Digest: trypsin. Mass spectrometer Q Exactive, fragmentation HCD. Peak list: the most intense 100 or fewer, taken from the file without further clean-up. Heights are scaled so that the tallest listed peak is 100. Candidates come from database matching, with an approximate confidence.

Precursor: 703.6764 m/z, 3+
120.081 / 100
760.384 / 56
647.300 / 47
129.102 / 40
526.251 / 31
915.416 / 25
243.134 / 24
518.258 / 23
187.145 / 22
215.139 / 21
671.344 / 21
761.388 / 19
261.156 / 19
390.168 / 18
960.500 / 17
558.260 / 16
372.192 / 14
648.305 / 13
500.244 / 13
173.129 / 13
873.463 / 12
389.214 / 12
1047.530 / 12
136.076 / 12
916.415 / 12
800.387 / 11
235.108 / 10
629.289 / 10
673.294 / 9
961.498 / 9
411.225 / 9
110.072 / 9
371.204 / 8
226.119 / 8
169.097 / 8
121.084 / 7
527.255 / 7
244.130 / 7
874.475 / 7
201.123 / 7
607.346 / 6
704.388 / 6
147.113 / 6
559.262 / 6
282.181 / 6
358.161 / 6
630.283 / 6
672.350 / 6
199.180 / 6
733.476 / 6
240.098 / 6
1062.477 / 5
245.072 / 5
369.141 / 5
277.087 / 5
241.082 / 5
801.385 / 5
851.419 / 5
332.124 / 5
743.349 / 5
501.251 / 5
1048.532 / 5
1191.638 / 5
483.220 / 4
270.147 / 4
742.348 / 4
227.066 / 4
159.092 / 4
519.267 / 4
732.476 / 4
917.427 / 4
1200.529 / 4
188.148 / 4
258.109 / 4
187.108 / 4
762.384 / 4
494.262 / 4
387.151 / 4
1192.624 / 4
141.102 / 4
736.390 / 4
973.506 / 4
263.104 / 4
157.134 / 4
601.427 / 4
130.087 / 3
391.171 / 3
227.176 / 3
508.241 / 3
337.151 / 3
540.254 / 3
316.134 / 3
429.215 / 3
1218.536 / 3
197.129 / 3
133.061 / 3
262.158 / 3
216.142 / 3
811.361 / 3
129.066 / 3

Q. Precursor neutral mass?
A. The value is 2108.007 Da, the product of (m/z − 1.00728) and 3.

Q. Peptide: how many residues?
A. It has 18 residues.

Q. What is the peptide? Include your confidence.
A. LEM[Oxidation]PALEDFSSLLEEQNK
Reliability: 99%

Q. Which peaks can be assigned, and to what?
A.
* 147.113 = y1+ +K
* 261.156 = y2+ +N
* 389.214 = y3+ +Q
* 518.258 = y4+ +E
* 647.300 = y5+ +E
* 760.384 = y6+ +L
* 873.463 = y7+ +L
* 960.500 = y8+ +S
* 1047.530 = y9+ +S
* 243.134 = b2+ +LE
* 390.168 = b3+ +M[Oxidation]
* 558.260 = b5+ +PA
* 671.344 = b6+ +L
* 800.387 = b7+ +E
* 915.416 = b8+ +D
* 1062.477 = b9+ +F
* 129.102 = y1-H2O+
* 130.087 = y1-NH3+
* 244.130 = y2-NH3+
* 371.204 = y3-H2O+
* 372.192 = y3-NH3+
* 500.244 = y4-H2O+
* 629.289 = y5-H2O+
* 851.419 = y15-H2O++
* 494.262 = b5-CH4SO+
* 540.254 = b5-H2O+
* 607.346 = b6-CH4SO+
* 736.390 = b7-CH4SO+
* 1218.536 = b11-H2O+
* 215.139 = a2+
* 141.102 = internal PA-CO
* 169.097 = internal PA
* 173.129 = internal SL-CO
* 199.180 = internal LL-CO
* 201.123 = internal SL
* 227.176 = internal LL
* 235.108 = internal FS
* 240.098 = internal EQ-H2O
* 258.109 = internal EQ
* 263.104 = internal DF
* 277.087 = internal EM[Oxidation]
* 282.181 = internal PAL
* 316.134 = internal M[Oxidation]PA
* 358.161 = internal LED
* 369.141 = internal EEQ-H2O
* 387.151 = internal EEQ
* 411.225 = internal PALE
* 429.215 = internal M[Oxidation]PAL
* 526.251 = internal PALED
* 120.081 = Imm-F
* 121.084 = Imm-F M+1
* 216.142 = a2+ M+1
* 262.158 = y2+ M+1
* 391.171 = b3+ M+1
* 501.251 = y4-H2O+ M+1
* 527.255 = internal PALED M+1
* 559.262 = b5+ M+1
* 648.305 = y5+ M+1
* 672.350 = b6+ M+1
* 761.388 = y6+ M+1
* 801.385 = b7+ M+1
* 916.415 = b8+ M+1
* 961.498 = y8+ M+1
* 1048.532 = y9+ M+1

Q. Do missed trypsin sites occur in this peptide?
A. Zero missed sites.

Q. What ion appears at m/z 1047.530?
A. The ion observed at m/z 1047.530 is y9+. It represents the last 9 residues (SSLLEEQNK), charge 1+.